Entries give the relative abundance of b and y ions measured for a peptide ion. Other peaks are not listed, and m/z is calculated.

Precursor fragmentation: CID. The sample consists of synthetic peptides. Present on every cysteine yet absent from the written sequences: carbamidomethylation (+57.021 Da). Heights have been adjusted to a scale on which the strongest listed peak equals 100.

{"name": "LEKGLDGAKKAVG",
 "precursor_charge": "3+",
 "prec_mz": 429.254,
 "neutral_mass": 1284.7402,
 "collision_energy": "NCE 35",
 "data": [[175.108,2,"y2"],[243.134,15,"b2"],[251.671,1,"y5^2"],[287.190,3,"y6^2"],[315.700,96,"y7^2"],[328.684,3,"b6^2"],[357.195,2,"b7^2"],[371.229,2,"b3"],[373.214,6,"y8^2"],[374.240,4,"y4"],[392.714,8,"b8^2"],[456.761,3,"b9^2"],[458.267,34,"y10^2"],[502.335,8,"y5"],[520.809,15,"b10^2"],[522.314,100,"y11^2"],[541.334,4,"b5"],[556.327,7,"b11^2"],[573.372,2,"y6"],[586.835,28,"y12^2"],[605.861,4,"b12^2"],[630.393,6,"y7"],[656.361,24,"b6"],[745.420,2,"y8"],[915.526,2,"y10"]]}

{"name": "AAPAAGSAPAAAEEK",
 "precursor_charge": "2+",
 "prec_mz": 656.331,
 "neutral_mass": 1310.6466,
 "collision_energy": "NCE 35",
 "data": [[240.134,2,"b3"],[276.155,1,"y2"],[311.171,2,"b4"],[382.208,8,"b5"],[405.198,3,"y3"],[439.230,3,"b6"],[476.235,3,"y4"],[526.262,4,"b7"],[547.272,2,"y5"],[585.293,100,"y13^2"],[597.299,12,"b8"],[715.362,23,"y7"],[765.389,1,"b10"],[786.399,8,"y8"],[836.426,3,"b11"],[873.431,6,"y9"],[907.463,4,"b12"],[930.453,22,"y10"],[1001.490,5,"y11"],[1036.506,3,"b13"]]}

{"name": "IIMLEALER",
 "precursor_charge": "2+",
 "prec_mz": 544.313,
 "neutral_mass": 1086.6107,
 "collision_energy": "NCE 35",
 "data": [[175.119,7,"y1"],[227.175,32,"b2"],[304.162,11,"y2"],[358.216,11,"b3"],[417.246,8,"y3"],[431.229,15,"y7^2"],[471.300,14,"b4"],[487.771,4,"y8^2"],[488.283,15,"y4"],[600.343,8,"b5"],[617.325,24,"y5"],[671.380,6,"b6"],[730.409,22,"y6"],[784.464,8,"b7"],[861.450,100,"y7"],[913.506,12,"b8"],[974.534,2,"y8"]]}

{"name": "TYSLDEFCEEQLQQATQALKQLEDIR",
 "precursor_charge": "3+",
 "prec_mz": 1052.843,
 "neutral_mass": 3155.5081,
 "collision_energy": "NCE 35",
 "data": [[352.150,2,"b3"],[403.230,1,"y3"],[451.259,1,"y7^2"],[507.801,2,"y8^2"],[543.319,3,"y9^2"],[580.261,6,"b5"],[607.349,5,"y10^2"],[645.357,3,"y5"],[657.872,2,"y11^2"],[693.391,10,"y12^2"],[709.304,4,"b6"],[757.420,14,"y13^2"],[773.415,5,"y6"],[821.450,22,"y14^2"],[856.372,4,"b7"],[877.992,17,"y15^2"],[901.510,4,"y7"],[942.021,11,"y16^2"],[1006.542,27,"y17^2"],[1014.594,3,"y8"],[1016.403,6,"b8"],[1071.063,27,"y18^2"],[1085.631,2,"y9"],[1145.446,3,"b9"],[1151.079,91,"y19^2"],[1224.613,100,"y20^2"],[1256.587,2,"b21^2"],[1274.488,2,"b10"],[1289.134,58,"y21^2"],[1346.648,84,"y22^2"],[1377.650,2,"b23^2"],[1385.775,2,"y12"],[1402.547,1,"b11"],[1403.190,23,"y23^2"],[1435.163,12,"b24^2"],[1446.706,73,"y24^2"],[1491.705,2,"b25^2"],[1515.631,3,"b12"]]}

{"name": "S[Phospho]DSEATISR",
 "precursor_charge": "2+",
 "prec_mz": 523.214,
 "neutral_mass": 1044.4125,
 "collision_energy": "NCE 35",
 "data": [[175.119,20,"y1"],[262.151,98,"y2"],[283.033,14,"b2"],[370.065,14,"b3"],[375.235,62,"y3"],[382.201,4,"y7^2"],[439.714,8,"y8^2"],[476.283,94,"y4"],[499.107,33,"b4"],[547.320,100,"y5"],[570.144,30,"b5"],[671.192,17,"b6"],[676.362,28,"y6"],[763.394,20,"y7"],[784.276,21,"b7"],[871.308,13,"b8"]]}

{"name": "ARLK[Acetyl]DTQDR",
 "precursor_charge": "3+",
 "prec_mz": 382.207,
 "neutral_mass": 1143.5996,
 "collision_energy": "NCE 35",
 "data": [[175.119,8,"y1"],[209.606,3,"y3^2"],[228.146,9,"b2"],[256.171,61,"b4^2"],[260.130,26,"y4^2"],[290.146,34,"y2"],[313.685,49,"b5^2"],[317.643,19,"y5^2"],[341.230,10,"b3"],[364.208,100,"b6^2"],[402.696,3,"y6^2"],[418.204,57,"y3"],[428.238,45,"b7^2"],[459.238,21,"y7^2"],[485.751,6,"b8^2"],[511.335,19,"b4"],[519.252,24,"y4"],[537.289,4,"y8^2"],[626.362,10,"b5"],[634.279,35,"y5"],[727.410,3,"b6"]]}

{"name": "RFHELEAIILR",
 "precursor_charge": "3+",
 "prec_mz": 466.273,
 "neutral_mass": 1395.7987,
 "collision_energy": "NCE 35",
 "data": [[175.119,7,"y1"],[201.147,3,"y3^2"],[221.121,7,"b3^2"],[257.689,4,"y4^2"],[285.643,54,"b4^2"],[288.203,23,"y2"],[293.208,2,"y5^2"],[304.177,5,"b2"],[342.185,69,"b5^2"],[401.287,76,"y3"],[406.706,100,"b6^2"],[414.271,6,"y7^2"],[441.236,36,"b3"],[442.225,99,"b7^2"],[498.767,23,"b8^2"],[514.371,53,"y4"],[547.322,4,"y9^2"],[555.309,8,"b9^2"],[570.278,40,"b4"],[585.408,82,"y5"],[611.851,3,"b10^2"],[683.362,11,"b5"],[714.451,62,"y6"],[812.405,7,"b6"],[827.535,8,"y7"],[883.442,10,"b7"],[956.578,2,"y8"],[996.526,2,"b8"]]}

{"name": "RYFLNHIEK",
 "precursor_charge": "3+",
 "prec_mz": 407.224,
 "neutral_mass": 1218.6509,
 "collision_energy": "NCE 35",
 "data": [[147.113,24,"y1"],[263.653,12,"y4^2"],[276.155,6,"y2"],[320.172,12,"b2"],[377.216,3,"y6^2"],[389.239,38,"y3"],[416.217,38,"b6^2"],[467.240,35,"b3"],[472.759,50,"b7^2"],[526.298,18,"y4"],[537.280,100,"b8^2"],[580.324,15,"b4"],[640.341,12,"y5"],[694.367,21,"b5"],[831.426,9,"b6"]]}

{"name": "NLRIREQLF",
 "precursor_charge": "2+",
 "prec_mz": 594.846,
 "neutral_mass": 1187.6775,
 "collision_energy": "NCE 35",
 "data": [[228.134,11,"b2"],[279.170,14,"y2"],[327.214,25,"b5^2"],[384.235,36,"b3"],[391.735,93,"b6^2"],[407.229,4,"y3"],[455.764,71,"b7^2"],[481.283,32,"y7^2"],[497.319,11,"b4"],[512.307,100,"b8^2"],[537.825,29,"y8^2"],[653.421,18,"b5"],[692.373,29,"y5"],[782.463,11,"b6"],[805.457,61,"y6"],[961.558,4,"y7"]]}

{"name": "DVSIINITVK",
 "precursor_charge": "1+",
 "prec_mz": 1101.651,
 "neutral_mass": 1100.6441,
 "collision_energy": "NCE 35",
 "data": [[347.229,12,"y3"],[415.219,12,"b4"],[460.313,16,"y4"],[528.303,22,"b5"],[574.356,58,"y5"],[642.346,38,"b6"],[687.440,42,"y6"],[755.430,100,"b7"],[800.524,16,"y7"],[856.477,38,"b8"],[887.556,36,"y8"],[955.546,32,"b9"],[986.624,82,"y9"]]}

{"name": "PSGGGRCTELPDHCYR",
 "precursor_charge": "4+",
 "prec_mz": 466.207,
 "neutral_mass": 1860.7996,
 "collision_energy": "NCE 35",
 "data": [[185.092,3,"b2"],[283.122,5,"y6^3"],[318.140,13,"y4^2"],[338.182,2,"y2"],[375.653,1,"y5^2"],[424.179,8,"y6^2"],[450.857,1,"y10^3"],[451.693,6,"b9^2"],[455.539,4,"b13^3"],[480.721,10,"y7^2"],[498.213,7,"y3"],[508.235,5,"b10^2"],[540.905,3,"y13^3"],[559.912,55,"y14^3"],[588.923,100,"y15^3"],[614.275,8,"b12^2"],[635.272,3,"y4"],[750.299,2,"y5"],[847.352,6,"y6"]]}

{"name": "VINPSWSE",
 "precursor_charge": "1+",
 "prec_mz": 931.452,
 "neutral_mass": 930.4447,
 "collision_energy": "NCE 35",
 "data": [[327.203,2,"b3"],[421.172,3,"y3"],[424.255,1,"b4"],[511.287,5,"b5"],[605.257,100,"y5"],[697.367,54,"b6"],[719.299,33,"y6"],[784.399,19,"b7"]]}

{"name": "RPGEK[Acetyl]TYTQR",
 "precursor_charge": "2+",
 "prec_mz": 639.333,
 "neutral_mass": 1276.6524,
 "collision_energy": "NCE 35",
 "data": [[254.161,16,"b2"],[303.178,4,"y2"],[311.183,2,"b3"],[404.225,4,"y3"],[419.725,1,"y6^2"],[437.725,3,"b7^2"],[440.225,27,"b4"],[488.248,14,"b8^2"],[512.757,1,"y8^2"],[552.278,9,"b9^2"],[561.283,40,"y9^2"],[567.289,8,"y4"],[610.331,100,"b5"],[668.336,8,"y5"],[711.378,15,"b6"],[838.442,42,"y6"],[874.442,35,"b7"],[967.484,4,"y7"],[975.489,21,"b8"],[1024.506,38,"y8"],[1103.548,48,"b9"],[1121.559,66,"y9"]]}

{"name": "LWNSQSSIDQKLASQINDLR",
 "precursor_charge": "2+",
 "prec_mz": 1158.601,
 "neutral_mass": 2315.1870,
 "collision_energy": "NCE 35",
 "data": [[403.230,2,"y3"],[414.214,2,"b3"],[501.246,3,"b4"],[517.273,9,"y4"],[579.336,1,"y10^2"],[629.304,4,"b5"],[630.357,9,"y5"],[700.878,1,"y12^2"],[716.336,4,"b6"],[736.381,1,"b13^2"],[757.420,2,"y13^2"],[758.416,9,"y6"],[800.936,2,"y14^2"],[803.368,3,"b7"],[843.926,2,"b15^2"],[844.452,4,"y15^2"],[845.448,41,"y7"],[900.468,5,"b16^2"],[908.482,4,"y16^2"],[916.452,55,"b8"],[951.998,10,"y17^2"],[957.489,1,"b17^2"],[1009.019,23,"y18^2"],[1015.003,11,"b18^2"],[1029.569,46,"y9"],[1031.479,30,"b9"],[1071.545,1,"b19^2"],[1102.059,4,"y19^2"],[1285.722,100,"y11"],[1287.633,17,"b11"],[1400.717,47,"b12"],[1471.754,17,"b13"],[1513.833,10,"y13"],[1558.786,4,"b14"],[1600.865,11,"y14"],[1686.845,4,"b15"],[1687.897,14,"y15"],[1799.929,5,"b16"],[1815.956,1,"y16"],[1913.972,3,"b17"]]}